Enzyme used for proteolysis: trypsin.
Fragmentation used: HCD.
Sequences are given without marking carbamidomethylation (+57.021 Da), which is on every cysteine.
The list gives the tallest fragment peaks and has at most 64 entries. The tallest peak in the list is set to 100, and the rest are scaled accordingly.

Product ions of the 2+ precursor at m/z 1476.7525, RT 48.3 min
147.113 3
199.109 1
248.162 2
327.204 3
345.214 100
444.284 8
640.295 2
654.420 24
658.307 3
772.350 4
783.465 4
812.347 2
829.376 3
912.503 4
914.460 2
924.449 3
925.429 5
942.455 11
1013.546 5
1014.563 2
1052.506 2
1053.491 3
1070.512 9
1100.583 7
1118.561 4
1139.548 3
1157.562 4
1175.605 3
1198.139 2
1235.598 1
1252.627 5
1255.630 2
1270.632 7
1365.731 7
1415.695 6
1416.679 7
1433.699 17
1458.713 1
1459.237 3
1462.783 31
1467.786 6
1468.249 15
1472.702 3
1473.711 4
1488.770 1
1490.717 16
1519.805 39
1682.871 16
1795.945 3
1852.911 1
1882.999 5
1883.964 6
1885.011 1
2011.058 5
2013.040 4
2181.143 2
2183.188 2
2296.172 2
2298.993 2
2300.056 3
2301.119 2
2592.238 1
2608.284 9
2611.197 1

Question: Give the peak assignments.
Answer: 147.113 (y1 +K); 248.162 (y2 +T); 345.214 (y3 +P); 444.284 (y4 +V); 654.420 (y6 +PL); 783.465 (y7 +E); 912.503 (y8 +E); 1013.546 (y9 +T); 1100.583 (y10 +S); 1365.731 (y13 +PPA); 1462.783 (y14 +P); 1519.805 (y15 +G); 1682.871 (y16 +Y); 1795.945 (y17 +L); 1882.999 (y18 +S); 2011.058 (y19 +Q); 2181.143 (y21 +GI); 658.307 (b6); 772.350 (b7 +N); 829.376 (b8 +G); 942.455 (b9 +I); 1070.512 (b10 +Q); 1270.632 (b12 +SL); 1433.699 (b13 +Y); 1490.717 (b14 +G); 1852.911 (b18); 2608.284 (b25); 327.204 (y3-H2O); 640.295 (b6-H2O); 812.347 (b8-NH3); 924.449 (b9-H2O); 925.429 (b9-NH3); 1052.506 (b10-H2O); 1053.491 (b10-NH3); 1139.548 (b11-H2O); 1252.627 (b12-H2O); 1415.695 (b13-H2O); 1416.679 (b13-NH3); 1472.702 (b14-H2O); 914.460 (a9); 1468.249 (parent-NH3^2+); 199.109 (int(PT)); 1473.711 (b14-H2O iso1)

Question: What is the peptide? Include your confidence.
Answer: LSQDDVNGIQSLYGPPPASTEEPLVPTK - 99%

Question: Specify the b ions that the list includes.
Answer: b6, b7, b8, b9, b10, b12, b13, b14, b18 and b25.

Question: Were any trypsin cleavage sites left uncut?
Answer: No missed cleavages.